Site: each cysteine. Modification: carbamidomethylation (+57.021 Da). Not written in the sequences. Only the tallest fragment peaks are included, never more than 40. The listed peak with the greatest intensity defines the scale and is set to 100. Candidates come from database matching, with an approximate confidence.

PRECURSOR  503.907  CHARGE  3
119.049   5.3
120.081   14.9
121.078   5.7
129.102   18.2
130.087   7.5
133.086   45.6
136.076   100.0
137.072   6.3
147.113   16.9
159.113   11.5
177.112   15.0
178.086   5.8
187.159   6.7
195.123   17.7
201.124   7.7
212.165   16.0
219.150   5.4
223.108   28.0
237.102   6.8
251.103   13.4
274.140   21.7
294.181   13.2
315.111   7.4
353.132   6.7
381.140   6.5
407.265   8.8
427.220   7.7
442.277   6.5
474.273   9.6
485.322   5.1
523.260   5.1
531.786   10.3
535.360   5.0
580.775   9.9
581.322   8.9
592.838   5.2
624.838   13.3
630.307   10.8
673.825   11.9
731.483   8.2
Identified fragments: imm(F) (120.081) | y1-H2O (129.102) | y1-NH3 (130.087) | imm(Y) (136.076) | y1 (147.113) | a2 (223.108) | b2 (251.103) | y2 (294.181) | y3 (407.265) | y8-H3PO4(2+) (474.273) | y8(2+) (523.260) | y9-H3PO4(2+) (531.786) | y4 (535.360) | y9(2+) (580.775) | y10-H3PO4(2+) (581.322) | y11-H3PO4(2+) (624.838) | y10(2+) (630.307) | y11(2+) (673.825) | y6 (731.483)
Putative peptide: YSVDM(ox)S(ph)PVKIFK 99%
PTMs: oxidation on M5 and phosphorylation on S6 | Chemical formula: C66H105N14O22PS | Theoretical neutral mass: 1508.6986 Da | Source protein: Probable pre-mRNA-splicing factor ATP-dependent RNA helicase DEAH5 (At3g26560, Q38953) | Species: Arabidopsis thaliana | Precursor neutral mass: 1508.699 Da | Stretches of unproven order: M5-S6, P7-V8

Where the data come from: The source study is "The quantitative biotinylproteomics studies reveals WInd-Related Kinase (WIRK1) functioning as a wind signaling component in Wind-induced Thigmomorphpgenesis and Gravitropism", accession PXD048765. Organism: Arabidopsis thaliana. Recorded for this sample: material: aerial parts; treatment: wind 4 m/s for 5 min; genotype: MKK1-TurboID transgenic. The mass spectrometer used for acquisition was Orbitrap Fusion Lumos.